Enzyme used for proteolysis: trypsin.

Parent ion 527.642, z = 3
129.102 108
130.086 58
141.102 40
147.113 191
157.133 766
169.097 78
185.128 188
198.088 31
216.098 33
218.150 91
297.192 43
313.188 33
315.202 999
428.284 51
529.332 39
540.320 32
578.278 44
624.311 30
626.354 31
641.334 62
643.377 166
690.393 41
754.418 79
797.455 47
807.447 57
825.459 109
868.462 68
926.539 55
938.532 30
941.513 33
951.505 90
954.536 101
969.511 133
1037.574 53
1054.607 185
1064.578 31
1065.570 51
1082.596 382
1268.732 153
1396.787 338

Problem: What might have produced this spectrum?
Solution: ALQARPSTINTIPAK (confident)

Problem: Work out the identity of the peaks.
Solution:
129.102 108 y(1)-H2O
130.086 58 y(1)-NH3
141.102 40 int PA-CO
147.113 191 y(1)
157.133 766 a(2)
169.097 78 int PA
185.128 188 b(2)
198.088 31 int NT-H2O
216.098 33 int NT
218.150 91 y(2)
297.192 43 y(3)-H2O
313.188 33 b(3)
315.202 999 y(3)
428.284 51 y(4)
529.332 39 y(5)
540.320 32 b(5)
578.278 44 n/a
624.311 30 n/a
626.354 31 y(6)-NH3
641.334 62 n/a
643.377 166 y(6)
690.393 41 y(13)-NH3²⁺
754.418 79 n/a
797.455 47 n/a
807.447 57 b(8)-H2O
825.459 109 b(8)
868.462 68 n/a
926.539 55 y(9)-H2O
938.532 30 b(9)
941.513 33 n/a
951.505 90 n/a
954.536 101 n/a
969.511 133 n/a
1037.574 53 n/a
1054.607 185 n/a
1064.578 31 n/a
1065.570 51 n/a
1082.596 382 n/a
1268.732 153 y(12)
1396.787 338 y(13)